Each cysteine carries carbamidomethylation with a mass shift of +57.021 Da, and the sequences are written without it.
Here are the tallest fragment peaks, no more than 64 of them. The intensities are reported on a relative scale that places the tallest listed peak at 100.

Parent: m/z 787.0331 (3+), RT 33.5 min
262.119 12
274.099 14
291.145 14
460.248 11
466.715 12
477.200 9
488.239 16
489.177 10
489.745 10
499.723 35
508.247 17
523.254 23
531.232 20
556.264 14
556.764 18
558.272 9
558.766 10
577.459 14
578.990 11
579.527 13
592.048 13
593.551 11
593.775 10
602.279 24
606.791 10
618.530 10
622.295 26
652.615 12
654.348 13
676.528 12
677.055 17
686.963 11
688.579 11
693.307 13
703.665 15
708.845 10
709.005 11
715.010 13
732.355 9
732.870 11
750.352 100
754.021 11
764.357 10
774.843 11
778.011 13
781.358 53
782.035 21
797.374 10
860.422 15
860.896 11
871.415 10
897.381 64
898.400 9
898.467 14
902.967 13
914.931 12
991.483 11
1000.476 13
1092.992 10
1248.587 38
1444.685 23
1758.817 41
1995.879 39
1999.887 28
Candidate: TDKGEAPIYSADLTM[Oxidation]GANFADR (90%)
Elemental formula: C100H155N27O37S
Calculated monoisotopic mass: 2358.0798 Da
Precursor error: -1.0 ppm
Bonds covered: 11 of 21
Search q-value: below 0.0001
Protein: TonB-dependent receptor (CCNA_02910, A0A0H3CBS1)
Protein positions: 184-205
Species: Caulobacter vibrioides
Specificity: one end was not made by the enzyme
Interpreted peaks: 262.119 internal NF | 477.200 internal DLTM[Oxidation] | 488.239 b9(2+) | 499.723 y9(2+) | 508.247 y4 | 556.264 y10(2+) | 556.764 y10(2+)+i | 558.272 b11-H2O(2+) | 558.766 b11-NH3(2+) | 602.279 b6 | 622.295 y5 | 715.010 y20(3+) | 750.352 y7 | 781.358 precursor-NH3(3+) | 860.896 b17-NH3(2+) | 897.381 y8 | 914.931 y17(2+) | 1092.992 b21(2+) | 1248.587 b12 | 1444.685 b14-H2O

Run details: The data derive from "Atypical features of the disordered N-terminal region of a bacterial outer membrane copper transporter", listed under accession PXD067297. The sample material stems from Caulobacter vibrioides NA1000. Peptides were produced with trypsin as the protease. Recorded on timsTOF Pro.